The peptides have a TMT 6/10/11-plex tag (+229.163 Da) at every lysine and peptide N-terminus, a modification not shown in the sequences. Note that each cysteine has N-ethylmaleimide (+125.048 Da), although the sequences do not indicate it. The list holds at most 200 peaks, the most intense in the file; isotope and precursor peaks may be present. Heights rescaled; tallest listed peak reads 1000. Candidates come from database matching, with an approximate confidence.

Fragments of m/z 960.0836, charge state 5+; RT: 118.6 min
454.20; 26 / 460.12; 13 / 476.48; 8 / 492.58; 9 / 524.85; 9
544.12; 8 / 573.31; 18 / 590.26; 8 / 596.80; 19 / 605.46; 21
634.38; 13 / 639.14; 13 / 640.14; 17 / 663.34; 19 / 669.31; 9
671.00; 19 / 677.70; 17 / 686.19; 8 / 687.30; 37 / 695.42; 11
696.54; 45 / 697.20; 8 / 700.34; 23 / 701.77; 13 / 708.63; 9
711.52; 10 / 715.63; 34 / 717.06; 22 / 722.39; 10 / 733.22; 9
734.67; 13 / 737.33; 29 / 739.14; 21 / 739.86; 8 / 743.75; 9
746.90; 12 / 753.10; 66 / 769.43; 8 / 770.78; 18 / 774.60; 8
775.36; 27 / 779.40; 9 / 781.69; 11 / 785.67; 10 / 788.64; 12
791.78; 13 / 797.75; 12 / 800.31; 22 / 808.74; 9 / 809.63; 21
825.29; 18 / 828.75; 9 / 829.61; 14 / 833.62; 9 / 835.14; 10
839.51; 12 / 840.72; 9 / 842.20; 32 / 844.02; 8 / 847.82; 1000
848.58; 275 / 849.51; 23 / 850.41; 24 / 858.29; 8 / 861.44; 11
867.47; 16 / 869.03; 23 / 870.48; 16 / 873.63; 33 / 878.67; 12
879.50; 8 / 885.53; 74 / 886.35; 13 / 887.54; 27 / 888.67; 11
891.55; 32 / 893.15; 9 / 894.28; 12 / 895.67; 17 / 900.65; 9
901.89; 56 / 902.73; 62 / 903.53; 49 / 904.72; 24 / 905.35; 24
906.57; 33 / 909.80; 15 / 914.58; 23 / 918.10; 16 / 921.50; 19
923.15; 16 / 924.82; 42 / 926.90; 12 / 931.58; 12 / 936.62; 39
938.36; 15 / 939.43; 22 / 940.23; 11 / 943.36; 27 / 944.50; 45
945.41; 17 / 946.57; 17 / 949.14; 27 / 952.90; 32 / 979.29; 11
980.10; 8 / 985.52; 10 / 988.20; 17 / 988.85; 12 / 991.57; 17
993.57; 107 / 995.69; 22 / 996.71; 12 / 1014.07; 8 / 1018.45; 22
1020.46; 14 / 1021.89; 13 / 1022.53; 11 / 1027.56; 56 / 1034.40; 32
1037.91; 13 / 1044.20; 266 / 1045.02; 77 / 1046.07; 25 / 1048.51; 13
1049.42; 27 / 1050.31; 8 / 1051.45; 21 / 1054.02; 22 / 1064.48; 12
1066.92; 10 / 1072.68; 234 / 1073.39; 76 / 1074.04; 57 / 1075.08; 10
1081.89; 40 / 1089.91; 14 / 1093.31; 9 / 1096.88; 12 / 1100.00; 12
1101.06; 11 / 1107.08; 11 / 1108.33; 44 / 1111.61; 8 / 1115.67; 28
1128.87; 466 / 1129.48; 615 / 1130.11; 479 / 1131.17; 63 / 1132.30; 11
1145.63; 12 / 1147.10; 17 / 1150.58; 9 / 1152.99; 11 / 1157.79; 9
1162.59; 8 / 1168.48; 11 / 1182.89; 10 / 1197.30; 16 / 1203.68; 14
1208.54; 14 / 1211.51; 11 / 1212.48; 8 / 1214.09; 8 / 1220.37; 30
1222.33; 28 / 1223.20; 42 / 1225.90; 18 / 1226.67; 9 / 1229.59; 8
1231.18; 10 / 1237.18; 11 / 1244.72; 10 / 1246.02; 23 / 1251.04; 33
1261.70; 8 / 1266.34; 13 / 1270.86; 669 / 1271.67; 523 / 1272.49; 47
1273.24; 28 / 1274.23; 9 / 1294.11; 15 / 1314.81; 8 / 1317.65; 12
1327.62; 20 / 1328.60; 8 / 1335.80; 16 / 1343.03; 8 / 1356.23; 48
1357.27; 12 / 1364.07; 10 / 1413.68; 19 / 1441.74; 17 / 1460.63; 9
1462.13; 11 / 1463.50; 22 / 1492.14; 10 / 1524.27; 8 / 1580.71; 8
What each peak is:
  1044.20 y19++
  1108.33 y20++ +Q
  1222.33 y21++ +C
  1270.86 y22++ +P
  847.82 y22+++
  687.30 b4
  1072.68 b16++
  1129.48 b17++ +I
Proposed peptide: VNEDTMEPLRDSEGLCIPCQPGEPGLLVGQINQQDPLRR
Match probability: 90%
Other candidates: -
Chemical formula: C201[13C]4H332N57[15N]O68S3
Calculated monoisotopic mass: 4795.3571 Da
Bonds covered: 6 of 38
Species: Mus musculus

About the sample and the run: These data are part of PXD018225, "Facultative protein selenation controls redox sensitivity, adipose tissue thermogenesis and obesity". The sample derives from Mus musculus. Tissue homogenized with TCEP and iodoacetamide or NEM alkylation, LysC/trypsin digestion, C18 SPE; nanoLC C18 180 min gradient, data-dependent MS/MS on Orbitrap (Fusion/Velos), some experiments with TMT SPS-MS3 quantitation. Digestion of the proteins employed trypsin. Mass spectrometer: LTQ Orbitrap Velos. Fragmentation method: CID. Low-resolution MS/MS; allow 0.5 m/z on fragment masses.